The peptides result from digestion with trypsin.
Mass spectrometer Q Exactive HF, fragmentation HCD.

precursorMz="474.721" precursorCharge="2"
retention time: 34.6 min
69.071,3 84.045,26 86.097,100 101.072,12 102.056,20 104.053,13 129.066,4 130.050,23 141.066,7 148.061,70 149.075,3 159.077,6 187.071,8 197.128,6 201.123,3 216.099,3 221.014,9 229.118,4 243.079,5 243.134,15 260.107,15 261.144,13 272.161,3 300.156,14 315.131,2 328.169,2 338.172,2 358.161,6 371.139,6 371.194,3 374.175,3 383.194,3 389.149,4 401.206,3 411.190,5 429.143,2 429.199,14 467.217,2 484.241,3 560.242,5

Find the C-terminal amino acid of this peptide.
Glutamate, i.e. E.

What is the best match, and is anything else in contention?
ADLEMQIE
Match probability: 99%

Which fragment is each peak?
148.061: y1
261.144: y2
187.071: b2
300.156: b3
429.199: b4
560.242: b5
130.050: y1-H2O
243.134: y2-H2O
371.194: y3-H2O
411.190: b4-H2O
159.077: a2
272.161: a3
401.206: a4
201.123: int(DL-CO)
229.118: int(DL)
260.107: int(MQ)
358.161: int(DLE)
371.139: int(EMQ-H2O)
374.175: int(LEM)
389.149: int(EMQ)
84.045: imm. E-H2O
86.097: imm. L/I
101.072: imm. Q
102.056: imm. E
104.053: imm. M